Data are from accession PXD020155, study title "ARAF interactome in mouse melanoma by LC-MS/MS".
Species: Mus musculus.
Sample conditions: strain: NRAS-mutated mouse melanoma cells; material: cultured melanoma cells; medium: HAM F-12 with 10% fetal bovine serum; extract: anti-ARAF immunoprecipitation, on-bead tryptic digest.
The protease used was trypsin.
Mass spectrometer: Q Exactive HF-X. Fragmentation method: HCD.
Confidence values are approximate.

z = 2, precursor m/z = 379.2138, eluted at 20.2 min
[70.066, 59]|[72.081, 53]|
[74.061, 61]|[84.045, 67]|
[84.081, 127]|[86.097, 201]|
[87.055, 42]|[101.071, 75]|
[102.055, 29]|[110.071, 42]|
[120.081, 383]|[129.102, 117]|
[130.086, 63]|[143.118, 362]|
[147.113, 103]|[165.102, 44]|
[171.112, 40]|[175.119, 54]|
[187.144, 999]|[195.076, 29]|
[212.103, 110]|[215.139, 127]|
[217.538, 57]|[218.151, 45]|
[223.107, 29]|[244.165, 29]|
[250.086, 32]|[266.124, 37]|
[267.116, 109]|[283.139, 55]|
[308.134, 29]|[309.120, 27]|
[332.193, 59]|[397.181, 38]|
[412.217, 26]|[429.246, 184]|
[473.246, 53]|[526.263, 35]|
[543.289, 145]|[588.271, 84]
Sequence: TLNPNAK (confident, 99%)
Theoretical neutral mass: 756.4130 Da
Explained intensity: 61%
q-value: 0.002
Measured neutral mass: 756.413 Da
Specificity: one end was not made by the enzyme
Order not fixed by the main ion series: T1-L2
Matched peaks: 187.144 is a2; 86.097 is imm(L/I); 429.246 is y4; 543.289 is y5; 215.139 is b2; 84.081 is imm(K-NH3); 129.102 is y1-H2O; 212.103 is int NP; 147.113 is y1; 130.086 is y1-NH3; 74.061 is a1; 332.193 is y3; 70.066 is imm(P); 283.139 is int PNA; 218.151 is y2; 87.055 is imm(N); 397.181 is int NPNA; 526.263 is y5-NH3; 412.217 is y4-NH3